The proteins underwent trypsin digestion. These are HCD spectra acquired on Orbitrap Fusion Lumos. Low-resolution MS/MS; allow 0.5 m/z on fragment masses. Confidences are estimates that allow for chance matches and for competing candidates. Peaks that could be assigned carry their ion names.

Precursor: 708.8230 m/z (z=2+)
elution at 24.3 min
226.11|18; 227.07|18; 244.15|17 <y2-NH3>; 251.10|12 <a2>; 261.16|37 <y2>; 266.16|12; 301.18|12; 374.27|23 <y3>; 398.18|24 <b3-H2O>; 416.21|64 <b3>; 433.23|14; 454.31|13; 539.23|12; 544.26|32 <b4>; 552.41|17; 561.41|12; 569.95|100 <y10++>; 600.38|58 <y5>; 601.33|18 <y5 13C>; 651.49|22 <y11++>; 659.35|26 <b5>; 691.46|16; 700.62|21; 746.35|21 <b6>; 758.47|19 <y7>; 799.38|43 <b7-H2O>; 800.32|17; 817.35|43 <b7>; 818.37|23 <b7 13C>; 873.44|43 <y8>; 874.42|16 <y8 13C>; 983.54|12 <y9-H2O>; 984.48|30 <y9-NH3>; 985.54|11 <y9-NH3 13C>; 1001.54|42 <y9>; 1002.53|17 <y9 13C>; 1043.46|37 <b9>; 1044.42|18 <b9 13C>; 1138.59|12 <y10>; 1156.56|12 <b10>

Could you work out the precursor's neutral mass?
1415.631 Da, i.e. (m/z − 1.00728) × 2.

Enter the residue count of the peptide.
12 residues in total.

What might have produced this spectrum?
DYHQDSAPELNK (99%)

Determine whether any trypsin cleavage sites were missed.
Count: 0.

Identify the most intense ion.
m/z 569.95 is y10++: the last 10 residues (HQDSAPELNK), charge 2+.